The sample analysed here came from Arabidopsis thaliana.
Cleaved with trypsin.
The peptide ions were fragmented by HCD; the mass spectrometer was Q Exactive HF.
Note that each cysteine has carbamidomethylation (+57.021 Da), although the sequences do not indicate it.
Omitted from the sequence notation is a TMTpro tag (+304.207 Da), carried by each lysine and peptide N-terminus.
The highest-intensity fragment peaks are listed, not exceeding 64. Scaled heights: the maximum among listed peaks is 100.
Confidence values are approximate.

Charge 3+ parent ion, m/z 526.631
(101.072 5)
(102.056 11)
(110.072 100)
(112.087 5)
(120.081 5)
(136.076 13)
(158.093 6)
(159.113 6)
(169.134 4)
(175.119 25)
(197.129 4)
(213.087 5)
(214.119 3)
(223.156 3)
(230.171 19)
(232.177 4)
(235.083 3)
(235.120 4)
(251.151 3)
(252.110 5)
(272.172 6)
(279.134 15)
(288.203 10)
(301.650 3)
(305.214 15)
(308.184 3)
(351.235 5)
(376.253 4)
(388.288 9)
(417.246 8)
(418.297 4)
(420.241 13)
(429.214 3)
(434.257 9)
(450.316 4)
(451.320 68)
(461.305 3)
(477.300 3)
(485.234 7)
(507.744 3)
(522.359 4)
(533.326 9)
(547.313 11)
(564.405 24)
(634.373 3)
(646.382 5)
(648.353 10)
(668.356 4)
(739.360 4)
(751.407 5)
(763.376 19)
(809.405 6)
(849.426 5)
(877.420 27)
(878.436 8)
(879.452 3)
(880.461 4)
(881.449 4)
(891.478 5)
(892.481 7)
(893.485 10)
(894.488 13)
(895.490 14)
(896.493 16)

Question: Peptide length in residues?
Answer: 8 residues in total.

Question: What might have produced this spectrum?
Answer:
1. DLDDNHLK (0.99)

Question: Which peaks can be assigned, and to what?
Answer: 110.072 imm H, 223.156 HL-CO internal, 251.151 HL internal, 252.110 NH internal, 305.214 cleaved tag, 351.235 y3++, 420.241 b1, 451.320 y1, 507.744 b6++, 533.326 b2, 564.405 y2, 648.353 b3, 763.376 b4, 849.426 a5, 877.420 b5

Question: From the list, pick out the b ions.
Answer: b1, b2, b3, b4, b5 and b6.

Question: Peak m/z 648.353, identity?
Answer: That's b3 at m/z 648.353, in other words the first 3 residues (DLD), charge 1+.

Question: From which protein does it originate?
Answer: Uncharacterized protein At4g24090 (At4g24090, Q84W50), residues 231 to 238; the same sequence is also encoded elsewhere (other genes: 2).

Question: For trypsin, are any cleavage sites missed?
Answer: None were missed.